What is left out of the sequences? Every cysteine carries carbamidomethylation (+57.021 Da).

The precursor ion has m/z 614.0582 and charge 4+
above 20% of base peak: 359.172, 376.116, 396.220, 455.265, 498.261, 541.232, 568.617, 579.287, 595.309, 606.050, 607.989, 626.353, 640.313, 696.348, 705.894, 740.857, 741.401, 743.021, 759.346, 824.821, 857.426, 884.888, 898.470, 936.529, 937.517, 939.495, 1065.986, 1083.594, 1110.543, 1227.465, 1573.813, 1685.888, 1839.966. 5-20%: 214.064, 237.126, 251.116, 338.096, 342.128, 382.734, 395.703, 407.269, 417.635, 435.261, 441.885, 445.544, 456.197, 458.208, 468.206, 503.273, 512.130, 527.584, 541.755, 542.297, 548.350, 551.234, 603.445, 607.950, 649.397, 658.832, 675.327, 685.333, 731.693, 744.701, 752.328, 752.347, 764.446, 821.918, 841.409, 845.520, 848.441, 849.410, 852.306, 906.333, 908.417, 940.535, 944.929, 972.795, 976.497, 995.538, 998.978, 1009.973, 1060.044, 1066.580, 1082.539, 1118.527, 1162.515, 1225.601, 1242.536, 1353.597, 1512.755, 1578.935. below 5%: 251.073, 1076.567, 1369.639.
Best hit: ILAHLTGTEFMQ[Deamidated]DPDEEHLKK
Confidence: 40%
Lower-ranked matches: ILAHLTGTEFMQDPDEEHLKK isolated at M+1 (confidence 35%)
Precursor neutral mass: 2452.204 Da
Fragment matches (best match): 898.470: y7+; 498.261: y8++; 1110.543: y9+; 759.346: y12++; 1009.973: y17++; 743.021: y19+++; 548.350: b5+; 649.397: b6+; 936.529: b9+; 1083.594: b10+; 542.297: b10++; 1353.597: y11-NH3+; 944.929: y16-NH3++

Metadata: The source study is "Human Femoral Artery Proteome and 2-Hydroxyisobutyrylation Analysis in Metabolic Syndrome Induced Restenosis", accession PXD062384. The sample was sourced from Homo sapiens. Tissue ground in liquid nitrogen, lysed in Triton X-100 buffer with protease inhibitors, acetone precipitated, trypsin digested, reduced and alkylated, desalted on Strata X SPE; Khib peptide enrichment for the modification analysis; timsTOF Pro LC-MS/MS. The sample was digested using trypsin. The spectra were recorded on timsTOF Pro. Multiply charged fragments may be listed at their singly charged m/z, since the data were charge-deconvoluted.